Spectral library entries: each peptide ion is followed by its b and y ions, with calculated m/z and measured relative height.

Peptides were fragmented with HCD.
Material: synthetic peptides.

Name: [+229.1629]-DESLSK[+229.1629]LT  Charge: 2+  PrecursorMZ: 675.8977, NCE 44
120.066 <1.0>[y(1)] 345.197 <100.0>[b(1)] 474.240 <66.0>[b(2)] 559.827 <30.0>[b(6)^2]
561.272 <89.0>[b(3)] 590.407 <11.0>[y(3)] 616.369 <7.0>[b(7)^2] 674.356 <41.0>[b(4)]
677.440 <17.0>[y(4)] 761.388 <35.0>[b(5)] 790.524 <5.0>[y(5)] 877.556 <5.0>[y(6)]
1006.598 <6.0>[y(7)]

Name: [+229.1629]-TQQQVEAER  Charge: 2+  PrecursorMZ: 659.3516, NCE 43
175.119 <100.0>[y(1)] 304.162 <7.0>[y(2)] 331.218 <34.0>[b(1)] 375.199 <50.0>[y(3)]
430.217 <3.0>[y(7)^2] 459.276 <38.0>[b(2)] 504.241 <9.0>[y(4)] 587.335 <40.0>[b(3)]
603.310 <10.0>[y(5)] 715.394 <70.0>[b(4)] 731.368 <11.0>[y(6)] 814.462 <28.0>[b(5)]
859.427 <12.0>[y(7)] 943.505 <31.0>[b(6)] 987.485 <15.0>[y(8)] 1014.542 <11.0>[b(7)]

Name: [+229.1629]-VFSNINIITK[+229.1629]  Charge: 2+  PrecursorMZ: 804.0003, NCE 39
329.239 <100.0>[b(1)] 376.276 <58.0>[y(1)] 476.307 <40.0>[b(2)] 477.323 <81.0>[y(2)]
563.339 <24.0>[b(3)] 590.407 <54.0>[y(3)] 677.382 <55.0>[b(4)] 703.492 <17.0>[y(4)]
790.466 <30.0>[b(5)] 817.534 <34.0>[y(5)] 904.509 <50.0>[b(6)] 930.619 <11.0>[y(6)]
1017.593 <27.0>[b(7)] 1044.661 <7.0>[y(7)] 1130.677 <16.0>[b(8)] 1131.693 <19.0>[y(8)]
1231.725 <5.0>[b(9)] 1278.762 <20.0>[y(9)]

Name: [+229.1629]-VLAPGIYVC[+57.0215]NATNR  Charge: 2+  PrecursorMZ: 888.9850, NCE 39
175.119 <15.0>[y(1)] 289.162 <4.0>[y(2)] 329.239 <100.0>[b(1)] 390.210 <4.0>[y(3)]
442.323 <93.0>[b(2)] 461.247 <7.0>[y(4)] 513.360 <61.0>[b(3)] 575.290 <6.0>[y(5)]
632.809 <2.0>[y(11)^2] 667.434 <13.0>[b(5)] 735.320 <7.0>[y(6)] 780.518 <18.0>[b(6)]
834.389 <6.0>[y(7)] 943.581 <10.0>[b(7)] 997.452 <10.0>[y(8)] 1042.650 <4.0>[b(8)]
1110.536 <2.0>[y(9)] 1167.557 <8.0>[y(10)] 1202.681 <1.0>[b(9)] 1264.610 <61.0>[y(11)]
1316.723 <2.0>[b(10)] 1335.647 <23.0>[y(12)] 1448.731 <25.0>[y(13)]

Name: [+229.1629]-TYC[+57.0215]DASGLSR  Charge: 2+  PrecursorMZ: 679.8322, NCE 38
175.119 <65.0>[y(1)] 262.151 <11.0>[y(2)] 331.218 <39.0>[b(1)] 375.235 <3.0>[y(3)]
432.257 <9.0>[y(4)] 494.281 <17.0>[b(2)] 519.289 <9.0>[y(5)] 590.326 <100.0>[y(6)]
654.312 <10.0>[b(3)] 705.353 <9.0>[y(7)] 769.339 <61.0>[b(4)] 840.376 <11.0>[b(5)]
865.383 <11.0>[y(8)] 927.408 <10.0>[b(6)] 984.429 <29.0>[b(7)] 1028.447 <17.0>[y(9)]
1097.513 <8.0>[b(8)] 1184.546 <9.0>[b(9)]

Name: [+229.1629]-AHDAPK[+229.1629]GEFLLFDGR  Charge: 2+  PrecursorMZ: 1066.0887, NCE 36
175.119 <10.0>[y(1)] 232.140 <95.0>[y(2)] 301.207 <29.0>[b(1)] 347.167 <5.0>[y(3)]
438.266 <16.0>[b(2)] 494.236 <6.0>[y(4)] 553.293 <100.0>[b(3)] 607.320 <8.0>[y(5)]
624.330 <20.0>[b(4)] 632.856 <6.0>[b(8)^2] 706.390 <10.0>[b(9)^2] 720.404 <6.0>[y(6)]
754.427 <11.0>[y(11)^2] 762.932 <9.0>[b(10)^2] 789.946 <40.0>[y(12)^2] 819.474 <6.0>[b(11)^2]
847.459 <3.0>[y(13)^2] 867.472 <11.0>[y(7)] 893.009 <3.0>[b(12)^2] 915.989 <11.0>[y(14)^2]
950.522 <4.0>[b(13)^2] 996.515 <2.0>[y(8)] 1053.536 <8.0>[y(9)] 1078.641 <3.0>[b(6)]
1507.847 <6.0>[y(11)] 1578.884 <9.0>[y(12)]